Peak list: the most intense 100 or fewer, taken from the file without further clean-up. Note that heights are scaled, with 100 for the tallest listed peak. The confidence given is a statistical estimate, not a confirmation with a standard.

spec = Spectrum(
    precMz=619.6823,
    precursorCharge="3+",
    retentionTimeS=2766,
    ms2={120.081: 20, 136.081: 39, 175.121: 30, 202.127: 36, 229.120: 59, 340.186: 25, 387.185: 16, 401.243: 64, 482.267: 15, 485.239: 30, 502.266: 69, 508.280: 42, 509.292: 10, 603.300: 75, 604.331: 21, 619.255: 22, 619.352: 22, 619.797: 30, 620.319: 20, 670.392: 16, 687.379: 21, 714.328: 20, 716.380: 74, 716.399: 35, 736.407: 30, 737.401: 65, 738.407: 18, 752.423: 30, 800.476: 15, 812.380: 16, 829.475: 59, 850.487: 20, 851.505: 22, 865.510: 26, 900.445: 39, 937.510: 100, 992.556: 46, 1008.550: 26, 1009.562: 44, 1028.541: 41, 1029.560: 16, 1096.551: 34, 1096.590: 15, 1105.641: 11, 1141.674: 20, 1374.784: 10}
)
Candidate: EVLPLEAIYLITPTER, probability 0.99
Modifications: none | Calculated mass: 1856.0295 Da | Precursor mass error: -2.4 ppm | Matched intensity: 29% | Bonds covered: 7 of 15 | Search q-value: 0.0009 | Source protein: Syntaxin binding protein 1 (TASK_LOCUS7019, A0A0R3W9A6) | Location: 99-114 | Residues the ladder does not order: E1-V2, L3-A7, I11-T12, P13-E15
Interpreted peaks: y(1) = 175.121; b(2) = 229.120; y(4)-NH3 = 485.239; y(4) = 502.266; int. PLEAIY = 687.379; y(6) = 716.399; b(7) = 752.423; y(7) = 829.475; b(8) = 865.510; y(8) = 992.556; y(9) = 1105.641; b(10) = 1141.674

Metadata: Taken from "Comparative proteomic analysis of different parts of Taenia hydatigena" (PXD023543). The material is from Taenia hydatigena. Digestion: trypsin. Mass spectrometer: TripleTOF 5600.